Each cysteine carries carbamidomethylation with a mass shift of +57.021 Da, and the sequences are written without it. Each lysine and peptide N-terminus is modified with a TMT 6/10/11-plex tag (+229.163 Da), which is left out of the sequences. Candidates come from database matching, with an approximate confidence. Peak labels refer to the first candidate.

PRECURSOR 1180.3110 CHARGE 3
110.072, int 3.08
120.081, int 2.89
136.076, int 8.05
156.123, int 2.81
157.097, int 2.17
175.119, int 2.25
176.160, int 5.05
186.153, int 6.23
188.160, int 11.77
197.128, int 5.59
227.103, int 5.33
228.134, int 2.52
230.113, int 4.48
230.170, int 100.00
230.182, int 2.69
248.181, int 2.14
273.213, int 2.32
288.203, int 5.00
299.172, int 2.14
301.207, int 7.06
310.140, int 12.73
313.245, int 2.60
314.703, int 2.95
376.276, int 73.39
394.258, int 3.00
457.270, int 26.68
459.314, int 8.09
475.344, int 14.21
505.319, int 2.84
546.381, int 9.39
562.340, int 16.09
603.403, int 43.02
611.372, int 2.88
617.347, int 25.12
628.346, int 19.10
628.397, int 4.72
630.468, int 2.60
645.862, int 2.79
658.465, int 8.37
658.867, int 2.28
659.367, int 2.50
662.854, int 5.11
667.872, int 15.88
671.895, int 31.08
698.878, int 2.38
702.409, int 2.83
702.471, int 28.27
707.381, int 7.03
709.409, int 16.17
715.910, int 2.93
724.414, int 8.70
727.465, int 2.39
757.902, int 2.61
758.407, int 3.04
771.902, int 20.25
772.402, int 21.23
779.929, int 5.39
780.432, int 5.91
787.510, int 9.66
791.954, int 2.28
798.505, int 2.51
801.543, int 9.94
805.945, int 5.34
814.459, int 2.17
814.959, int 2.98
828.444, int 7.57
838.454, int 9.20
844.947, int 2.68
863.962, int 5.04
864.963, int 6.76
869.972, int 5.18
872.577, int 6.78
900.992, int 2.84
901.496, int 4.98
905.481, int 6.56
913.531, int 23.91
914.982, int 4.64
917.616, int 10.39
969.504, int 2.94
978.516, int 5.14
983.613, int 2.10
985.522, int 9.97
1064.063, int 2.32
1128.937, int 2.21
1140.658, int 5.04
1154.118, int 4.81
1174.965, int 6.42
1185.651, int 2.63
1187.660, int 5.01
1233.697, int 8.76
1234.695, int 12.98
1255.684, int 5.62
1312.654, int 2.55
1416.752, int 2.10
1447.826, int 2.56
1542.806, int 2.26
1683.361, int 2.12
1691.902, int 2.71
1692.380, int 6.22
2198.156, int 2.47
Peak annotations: y1 +K at 376.276 | y2 +E at 505.319 | y3 +G at 562.340 | y4 +F at 709.409 | y5 +E at 838.454 | y6 +F at 985.522 | y7 2+ +K at 671.895 | y9 2+ +TD at 779.929 | y11 2+ +LE at 900.992 | b1 +A at 301.207 | b2 +K at 658.465 | b3 +E at 787.510 | b3 2+ at 394.258 | b6 +LW(diox)D at 1233.697 | b6 2+ at 617.347 | b7 2+ +T at 667.872 | b8 +L at 1447.826 | b8 2+ at 724.414 | b9 2+ +Y at 805.945 | b10 2+ +Q at 869.972 | b7-H2O 2+ at 658.867 | a1 at 273.213 | a2 at 630.468 | immonium F at 120.081 | immonium Y at 136.076 | tag ion at 230.170 | b7-H2O 2+ iso1 at 659.367 | y9 2+ iso1 at 780.432 | y11 2+ iso1 at 901.496 | b6 iso1 at 1234.695
Proposed peptide: AKELW(diox)DTLYQLETDKFEFGEK, probability 0.85
Modifications: dioxidation on W5
Molecular formula: C152[13C]16H256N30[15N]4O48
Calculated monoisotopic mass: 3537.9054 Da
Precursor error: +1.6 ppm
Matched intensity: 47%
Backbone bonds with an ion: 16 of 20
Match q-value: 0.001
Protein match: Troponin T, fast skeletal muscle (Tnnt3, Q9QZ47)
Measured neutral mass: 3537.911 Da
Order not fixed by the main ion series: L4-D6, L11-E12, T13-D14

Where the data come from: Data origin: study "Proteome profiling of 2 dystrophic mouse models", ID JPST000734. Sample from Mus musculus. Sample details: strain: C57BL/6 background; material: tibialis anterior muscle; health: mixed: healthy and Duchenne muscular dystrophy models; time: 16 weeks of age; multiplexed genotypes: wild type, mdx, mdx52 (3 mice each); fraction: IEF fraction 47. Cleavage enzyme: trypsin. Acquisition: HCD on Q Exactive.